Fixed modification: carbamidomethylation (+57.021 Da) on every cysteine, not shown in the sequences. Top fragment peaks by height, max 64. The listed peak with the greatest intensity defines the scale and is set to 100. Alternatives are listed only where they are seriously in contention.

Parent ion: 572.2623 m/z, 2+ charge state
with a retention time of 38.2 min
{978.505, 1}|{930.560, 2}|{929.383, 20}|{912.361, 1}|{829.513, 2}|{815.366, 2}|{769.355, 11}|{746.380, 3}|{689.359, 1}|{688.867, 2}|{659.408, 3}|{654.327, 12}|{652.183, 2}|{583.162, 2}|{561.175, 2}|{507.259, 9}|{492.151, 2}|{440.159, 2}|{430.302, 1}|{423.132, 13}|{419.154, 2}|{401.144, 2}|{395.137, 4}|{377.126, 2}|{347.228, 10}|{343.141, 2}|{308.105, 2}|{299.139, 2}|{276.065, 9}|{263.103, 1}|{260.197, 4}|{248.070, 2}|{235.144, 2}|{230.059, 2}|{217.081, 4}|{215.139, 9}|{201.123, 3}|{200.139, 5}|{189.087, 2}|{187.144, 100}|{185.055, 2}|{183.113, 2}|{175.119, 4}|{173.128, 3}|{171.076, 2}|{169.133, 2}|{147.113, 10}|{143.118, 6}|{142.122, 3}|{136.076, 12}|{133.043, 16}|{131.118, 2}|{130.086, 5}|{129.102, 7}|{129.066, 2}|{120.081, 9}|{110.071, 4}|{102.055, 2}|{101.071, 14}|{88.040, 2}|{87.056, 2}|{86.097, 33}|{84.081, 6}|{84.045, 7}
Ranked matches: {"TLCDFCSLK": "high, 99%"}
Modified residues: only the fixed ones
Mass error: +0.0 ppm
Cleavages seen: 7 of 8
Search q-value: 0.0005
Measured neutral mass: 1142.510 Da
Specificity: one end was not made by the enzyme
Order taken from the database: T1-L2
Fragment matches:
147.113 y1
260.197 y2
347.228 y3
507.259 y4
654.327 y5
769.355 y6
929.383 y7
215.139 b2
129.102 y1-H2O
130.086 y1-NH3
912.361 y7-NH3
187.144 a2
173.128 internal SL-CO
183.113 internal SL-H2O
201.123 internal SL
230.059 internal CS-H2O
248.070 internal CS
263.103 internal DF
276.065 internal CD
308.105 internal FC
377.126 internal FCS-H2O
395.137 internal FCS
423.132 internal CDF
583.162 internal CDFC
84.081 imm(K-NH3)
86.097 imm(L/I)
88.040 imm(D)
120.081 imm(F)
133.043 imm(C(cam))

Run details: Sample from Ovis aries. Label-free shotgun proteomics of sperm from tropically adapted hair rams classified as high or low semen freezability based on the loss of post-thaw motility. Each ram contributed two pooled sperm samples, from odd- and even-numbered collection days, each run in technical duplicate. The aim was to find proteins linked to sperm cryotolerance. Sample conditions: strain: hair sheep. Cleavage enzyme: trypsin. The spectra were recorded on Q Exactive Plus.